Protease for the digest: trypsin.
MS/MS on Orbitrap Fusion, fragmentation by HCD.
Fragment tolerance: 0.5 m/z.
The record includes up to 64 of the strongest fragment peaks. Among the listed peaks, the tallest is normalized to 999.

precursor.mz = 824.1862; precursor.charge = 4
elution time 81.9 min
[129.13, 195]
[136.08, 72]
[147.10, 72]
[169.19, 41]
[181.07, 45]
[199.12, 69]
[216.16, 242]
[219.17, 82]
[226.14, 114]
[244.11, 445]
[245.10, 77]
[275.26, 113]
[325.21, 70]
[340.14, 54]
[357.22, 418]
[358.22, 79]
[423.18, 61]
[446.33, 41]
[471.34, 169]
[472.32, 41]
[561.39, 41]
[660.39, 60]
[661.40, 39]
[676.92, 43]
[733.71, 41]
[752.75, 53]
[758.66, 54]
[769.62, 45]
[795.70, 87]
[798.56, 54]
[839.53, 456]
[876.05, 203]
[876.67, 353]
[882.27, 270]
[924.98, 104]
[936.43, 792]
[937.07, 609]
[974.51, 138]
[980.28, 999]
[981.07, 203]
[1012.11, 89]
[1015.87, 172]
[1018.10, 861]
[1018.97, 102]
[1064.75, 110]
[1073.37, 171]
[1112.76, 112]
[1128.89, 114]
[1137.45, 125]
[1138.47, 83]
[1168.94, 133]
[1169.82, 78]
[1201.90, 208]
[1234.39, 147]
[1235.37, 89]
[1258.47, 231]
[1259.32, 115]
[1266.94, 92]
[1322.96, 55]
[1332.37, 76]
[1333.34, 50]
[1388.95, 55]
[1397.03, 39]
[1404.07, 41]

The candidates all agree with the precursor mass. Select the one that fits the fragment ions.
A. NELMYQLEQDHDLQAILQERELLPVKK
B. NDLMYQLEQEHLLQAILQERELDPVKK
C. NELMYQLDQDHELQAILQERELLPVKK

NELMYQLEQDHDLQAILQERELLPVKK, option A.

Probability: 99%
Fragment matches: y1 = 147.10; y2 = 275.26; y4 = 471.34; y11^2 = 676.92; y12^2 = 733.71; y17^2 = 1015.87; y18^2 = 1073.37; y19^2 = 1137.45; y20^2 = 1201.90; y21^2 = 1258.47; y21^3 = 839.53; y22^3 = 882.27; y23^2 = 1404.07; y23^3 = 936.43; y24^3 = 980.28; b2 = 244.11; b3 = 357.22; b20^2 = 1234.39; y1-H2O = 129.13; b2-H2O = 226.14; b3-NH3 = 340.14; a2 = 216.16; Y immonium = 136.08; b3+i = 358.22; y4+i = 472.32